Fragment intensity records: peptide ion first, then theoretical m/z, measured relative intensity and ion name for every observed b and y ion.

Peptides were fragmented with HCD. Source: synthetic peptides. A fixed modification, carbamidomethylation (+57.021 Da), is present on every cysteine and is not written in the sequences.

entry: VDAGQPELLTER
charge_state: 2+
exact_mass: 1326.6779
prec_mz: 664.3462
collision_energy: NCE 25
m_z: [175.1190, 215.1026, 286.1397, 304.1616, 343.1612, 405.2092, 429.2400, 471.2198, 493.2693, 518.2933, 557.2986, 631.3774, 760.4199, 857.4727, 985.5313, 1042.5527, 1113.5898, 1228.6168]
rel_int: [10, 100, 80, 10, 50, 60, 50, 250, 10, 40, 30, 30, 20, 999, 30, 70, 40, 20]
label: ["y1+", "b2+", "b3+", "y2+", "b4+", "y3+", "y7++", "b5+", "y8++", "y4+", "y10++", "y5+", "y6+", "y7+", "y8+", "y9+", "y10+", "y11+"]

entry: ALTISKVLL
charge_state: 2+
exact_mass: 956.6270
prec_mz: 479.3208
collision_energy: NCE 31
m_z: [132.1019, 185.1284, 245.1860, 286.1761, 472.3493, 559.3813, 672.4655, 713.4556, 773.5131, 826.5397]
rel_int: [440, 869, 190, 300, 210, 999, 310, 330, 480, 170]
label: ["y1+", "b2+", "y2+", "b3+", "y4+", "y5+", "y6+", "b7+", "y7+", "b8+"]

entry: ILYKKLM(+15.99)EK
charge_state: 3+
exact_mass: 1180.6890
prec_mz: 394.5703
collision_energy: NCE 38
m_z: [147.1128, 227.1754, 276.1554, 396.7360, 423.1908, 478.2677, 536.2748, 664.3698, 792.4648, 955.5281]
rel_int: [389, 111, 333, 250, 555, 166, 666, 999, 389, 83]
label: ["y1+", "b2+", "y2+", "y6++", "y3+", "y7++", "y4+", "y5+", "y6+", "y7+"]

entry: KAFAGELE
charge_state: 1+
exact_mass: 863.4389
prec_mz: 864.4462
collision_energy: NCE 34
m_z: [148.0604, 200.1394, 261.1445, 347.2078, 418.2449, 447.2086, 475.2664, 604.3090, 665.3141, 717.3930, 736.3512]
rel_int: [260, 160, 390, 440, 719, 60, 330, 999, 140, 569, 50]
label: ["y1+", "b2+", "y2+", "b3+", "b4+", "y4+", "b5+", "b6+", "y6+", "b7+", "y7+"]